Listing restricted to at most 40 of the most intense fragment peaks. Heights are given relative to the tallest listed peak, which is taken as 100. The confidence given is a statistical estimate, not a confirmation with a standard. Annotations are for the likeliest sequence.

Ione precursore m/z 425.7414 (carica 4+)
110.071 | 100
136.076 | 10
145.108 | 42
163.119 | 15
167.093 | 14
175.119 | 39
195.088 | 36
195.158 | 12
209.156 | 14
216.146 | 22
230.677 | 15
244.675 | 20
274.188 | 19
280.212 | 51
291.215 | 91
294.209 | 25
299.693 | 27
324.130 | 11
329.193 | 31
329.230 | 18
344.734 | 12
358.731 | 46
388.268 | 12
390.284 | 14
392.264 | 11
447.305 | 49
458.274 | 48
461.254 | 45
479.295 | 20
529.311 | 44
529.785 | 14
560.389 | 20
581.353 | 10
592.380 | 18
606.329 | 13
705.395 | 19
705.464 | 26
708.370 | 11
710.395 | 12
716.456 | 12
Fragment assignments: 175.119 (y1 +R) | 329.193 (y3 +PG) | 299.693 (y5²⁺ +LR) | 461.254 (y8²⁺ +GHE) | 529.785 (y9²⁺ +H) | 216.146 (b1 +(+144.10)-A) | 329.230 (b2 +I) | 458.274 (b3 +E) | 529.311 (b4 +A) | 581.353 (y5-NH3) | 710.395 (y6-NH3) | 324.130 (GHE internal) | 110.071 (H immonium) | 145.108 (intact tag)
Potential peptides:
1) (+144.10)-AIEALHGHELRPGR - 99%
Modifications: an iTRAQ 4-plex tag on the N-terminus
Chemical formula: C71[13C]3H122N25[15N]O20
Calculated monoisotopic mass: 1698.9400 Da
Intensity explained: 43%
Neutral mass: 1698.936 Da
Order not shown by the fragments: G7-E9, L10-R11, P12-G13

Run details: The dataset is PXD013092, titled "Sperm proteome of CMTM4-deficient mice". Species of origin: Mus musculus. Pooled sperm proteins reduced with DTT, alkylated with iodoacetamide, trypsin digested overnight, iTRAQ labelled; analysed on a Q Exactive. Experimental condition: material: sperm; itraq mix: Cmtm4 knockout and wild type. Digestion enzyme: trypsin. MS/MS acquired on Q Exactive.